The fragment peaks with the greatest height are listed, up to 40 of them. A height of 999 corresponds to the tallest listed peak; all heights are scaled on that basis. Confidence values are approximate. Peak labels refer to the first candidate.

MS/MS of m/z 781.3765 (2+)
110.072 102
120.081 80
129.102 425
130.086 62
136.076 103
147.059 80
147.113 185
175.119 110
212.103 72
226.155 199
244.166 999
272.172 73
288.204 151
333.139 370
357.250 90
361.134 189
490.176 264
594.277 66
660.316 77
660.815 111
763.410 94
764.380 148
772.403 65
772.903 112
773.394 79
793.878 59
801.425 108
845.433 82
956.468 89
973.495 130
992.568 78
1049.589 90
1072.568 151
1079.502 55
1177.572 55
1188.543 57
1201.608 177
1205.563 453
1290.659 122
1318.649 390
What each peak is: y2 244.166, y1-H2O 129.102, a2 333.139, b3 490.176, y2-H2O 226.155, b2 361.134, y1 147.113, y11 1201.608, y10 1072.568, y9 973.495, y3 357.250, y9-NH3 956.468, y8 845.433, a1 147.059, y1-NH3 130.086
Leading candidate: C(+71.04)WEVQDSGQTIPK - medium

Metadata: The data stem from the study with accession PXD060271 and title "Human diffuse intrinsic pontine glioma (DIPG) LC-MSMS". Organism of origin: Homo sapiens. Proteolysis was carried out with trypsin. The fragmentation method was HCD, and the measurements were made on Q Exactive HF.